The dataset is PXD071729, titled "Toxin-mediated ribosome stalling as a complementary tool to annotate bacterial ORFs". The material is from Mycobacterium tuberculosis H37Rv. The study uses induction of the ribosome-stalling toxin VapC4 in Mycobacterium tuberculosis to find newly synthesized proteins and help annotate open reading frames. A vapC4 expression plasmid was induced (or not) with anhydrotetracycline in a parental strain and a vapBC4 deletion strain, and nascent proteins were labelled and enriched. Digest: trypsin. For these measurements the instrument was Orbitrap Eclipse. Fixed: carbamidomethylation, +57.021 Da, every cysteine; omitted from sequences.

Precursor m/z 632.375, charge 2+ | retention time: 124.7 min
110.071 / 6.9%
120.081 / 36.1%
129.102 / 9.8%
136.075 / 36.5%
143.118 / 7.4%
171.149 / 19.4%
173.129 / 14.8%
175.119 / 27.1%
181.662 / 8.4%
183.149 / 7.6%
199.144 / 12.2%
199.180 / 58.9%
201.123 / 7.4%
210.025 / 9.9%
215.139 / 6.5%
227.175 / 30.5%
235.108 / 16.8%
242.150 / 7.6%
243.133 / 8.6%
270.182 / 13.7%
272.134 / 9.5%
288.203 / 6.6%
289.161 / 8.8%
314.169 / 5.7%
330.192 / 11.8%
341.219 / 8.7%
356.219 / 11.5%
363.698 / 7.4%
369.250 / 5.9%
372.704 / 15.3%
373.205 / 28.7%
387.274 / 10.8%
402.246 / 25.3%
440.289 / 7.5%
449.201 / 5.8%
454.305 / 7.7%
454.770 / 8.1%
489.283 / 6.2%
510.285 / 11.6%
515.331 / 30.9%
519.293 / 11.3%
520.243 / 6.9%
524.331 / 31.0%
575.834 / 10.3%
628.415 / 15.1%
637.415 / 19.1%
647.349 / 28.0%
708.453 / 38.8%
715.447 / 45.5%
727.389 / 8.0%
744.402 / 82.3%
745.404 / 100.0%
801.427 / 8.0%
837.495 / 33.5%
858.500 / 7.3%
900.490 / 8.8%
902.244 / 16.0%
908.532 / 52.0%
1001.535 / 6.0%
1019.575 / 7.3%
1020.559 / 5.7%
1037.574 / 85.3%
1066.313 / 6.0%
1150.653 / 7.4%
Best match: LLEAEAIHVIR
Certainty: 0.99
Elemental formula: C57H98N16O16; Cleavages seen: 10 of 10; Source protein: Sulfate adenylyltransferase subunit 2 (cysD, P9WIK1); Organism: Mycobacterium tuberculosis
Identified fragments:
| m/z | ion |
|---|---|
| 110.07 | immonium H |
| 175.12 | y1 |
| 199.18 | a2 |
| 227.18 | b2 |
| 288.20 | y2 |
| 314.17 | LEA internal |
| 356.22 | b3 |
| 387.27 | y3 |
| 454.77 | y8(2+) |
| 510.29 | y9-18(2+) |
| 519.29 | y9(2+) |
| 524.33 | y4 |
| 575.83 | y10(2+) |
| 637.42 | y5 |
| 708.45 | y6 |
| 837.50 | y7 |
| 908.53 | y8 |
| 1037.57 | y9 |
| 1150.65 | y10 |
Probable second peptide in the scan: VVAVALGYDFLPGTTVNR, charge 3, m/z 631.35; its peaks: b2 199.14, b3 270.18, y2 289.16, b4 369.25, b5 440.29, y6 647.35, y7 744.40